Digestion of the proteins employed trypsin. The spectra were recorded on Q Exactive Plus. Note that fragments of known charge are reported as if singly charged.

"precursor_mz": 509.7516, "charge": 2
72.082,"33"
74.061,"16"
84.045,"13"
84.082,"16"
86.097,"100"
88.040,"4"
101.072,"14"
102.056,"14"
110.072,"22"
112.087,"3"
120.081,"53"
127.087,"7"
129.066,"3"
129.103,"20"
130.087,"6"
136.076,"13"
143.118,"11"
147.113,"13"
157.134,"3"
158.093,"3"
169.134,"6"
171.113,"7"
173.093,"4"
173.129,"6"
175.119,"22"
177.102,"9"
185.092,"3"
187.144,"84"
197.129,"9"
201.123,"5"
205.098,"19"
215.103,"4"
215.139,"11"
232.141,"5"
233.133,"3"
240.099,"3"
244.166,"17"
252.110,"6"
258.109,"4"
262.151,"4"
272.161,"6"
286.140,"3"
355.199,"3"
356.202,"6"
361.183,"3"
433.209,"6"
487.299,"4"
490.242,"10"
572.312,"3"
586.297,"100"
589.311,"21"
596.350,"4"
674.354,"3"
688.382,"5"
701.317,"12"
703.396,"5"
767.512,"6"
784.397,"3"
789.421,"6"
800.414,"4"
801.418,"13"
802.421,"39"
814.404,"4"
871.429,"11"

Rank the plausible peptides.
FGLDPQEGR (99%)

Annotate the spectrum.
imm L/I: 86.097
y5: 586.297
imm F: 120.081
y1: 175.119
b2: 205.098
imm Q: 101.072
imm E: 102.056
imm E-H2O: 84.045
y6: 701.317
y8: 871.429
a2: 177.102
b4: 433.209
y2: 232.141
imm D: 88.040
y7: 814.404
imm R-NH3: 112.087
y1-NH3: 158.093
y3: 361.183
int GLD: 286.140